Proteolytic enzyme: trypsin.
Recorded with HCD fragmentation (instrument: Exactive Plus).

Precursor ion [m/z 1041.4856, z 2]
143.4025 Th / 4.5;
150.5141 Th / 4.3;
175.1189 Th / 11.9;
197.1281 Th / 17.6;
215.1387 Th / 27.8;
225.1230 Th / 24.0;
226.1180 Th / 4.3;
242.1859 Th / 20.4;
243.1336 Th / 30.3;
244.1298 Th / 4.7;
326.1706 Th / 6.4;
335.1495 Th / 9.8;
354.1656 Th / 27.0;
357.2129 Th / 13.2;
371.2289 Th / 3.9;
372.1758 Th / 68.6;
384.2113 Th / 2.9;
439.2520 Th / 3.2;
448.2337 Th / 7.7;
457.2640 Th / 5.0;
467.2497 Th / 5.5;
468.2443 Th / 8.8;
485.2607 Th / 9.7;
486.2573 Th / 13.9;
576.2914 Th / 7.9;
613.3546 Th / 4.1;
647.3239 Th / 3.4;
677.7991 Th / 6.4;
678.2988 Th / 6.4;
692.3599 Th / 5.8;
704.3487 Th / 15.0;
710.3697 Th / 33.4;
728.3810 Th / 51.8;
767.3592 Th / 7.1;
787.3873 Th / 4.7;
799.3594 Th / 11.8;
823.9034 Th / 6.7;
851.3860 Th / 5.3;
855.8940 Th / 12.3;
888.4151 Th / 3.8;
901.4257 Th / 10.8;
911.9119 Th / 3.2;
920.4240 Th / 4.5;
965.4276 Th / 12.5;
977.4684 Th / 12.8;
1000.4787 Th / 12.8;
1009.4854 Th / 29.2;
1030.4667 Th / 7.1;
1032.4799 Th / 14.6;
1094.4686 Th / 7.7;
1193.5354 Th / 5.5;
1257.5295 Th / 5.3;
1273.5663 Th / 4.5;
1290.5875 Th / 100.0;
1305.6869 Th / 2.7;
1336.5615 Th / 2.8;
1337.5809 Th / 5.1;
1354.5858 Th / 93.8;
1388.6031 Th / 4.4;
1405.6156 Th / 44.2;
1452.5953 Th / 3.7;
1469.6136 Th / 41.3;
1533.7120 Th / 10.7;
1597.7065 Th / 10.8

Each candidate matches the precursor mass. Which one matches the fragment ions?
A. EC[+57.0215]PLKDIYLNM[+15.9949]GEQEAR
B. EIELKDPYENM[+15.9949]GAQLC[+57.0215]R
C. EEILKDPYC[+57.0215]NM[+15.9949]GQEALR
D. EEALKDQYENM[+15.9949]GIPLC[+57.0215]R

Best fit: B
Per candidate, the matched b and y ions number 1 for A, 22 for B, 13 for C and 4 for D.

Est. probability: 0.99
Assigned peaks: 175.1189 (y1+) | 335.1495 (y2+) | 448.2337 (y3+) | 576.2914 (y4+) | 647.3239 (y5+) | 704.3487 (y6+) | 851.3860 (y7+) | 965.4276 (y8+) | 1094.4686 (y9+) | 1257.5295 (y10+) | 1354.5858 (y11+) | 677.7991 (y11++) | 1469.6136 (y12+) | 1597.7065 (y13+) | 799.3594 (y13++) | 855.8940 (y14++) | 920.4240 (y15++) | 243.1336 (b2+) | 372.1758 (b3+) | 485.2607 (b4+) | 613.3546 (b5+) | 728.3810 (b6+) | 787.3873 (y7-CH4SO+) | 901.4257 (y8-CH4SO+) | 1030.4667 (y9-CH4SO+) | 1193.5354 (y10-CH4SO+) | 1290.5875 (y11-CH4SO+) | 1405.6156 (y12-CH4SO+) | 1452.5953 (y12-NH3+) | 1533.7120 (y13-CH4SO+) | 767.3592 (y13-CH4SO++) | 823.9034 (y14-CH4SO++) | 888.4151 (y15-CH4SO++) | 911.9119 (y15-NH3++) | 225.1230 (b2-H2O+) | 354.1656 (b3-H2O+) | 467.2497 (b4-H2O+) | 710.3697 (b6-H2O+) | 215.1387 (a2+) | 457.2640 (a4+) | 1009.4854 (p-CH4SO++) | 1032.4799 (p-H2O++) | 242.1859 (int(LK)) | 244.1298 (int(KD)) | 357.2129 (int(LKD)) | 371.2289 (int(ELK)) | 486.2573 (int(ELKD)) | 678.2988 (y11++ M+1)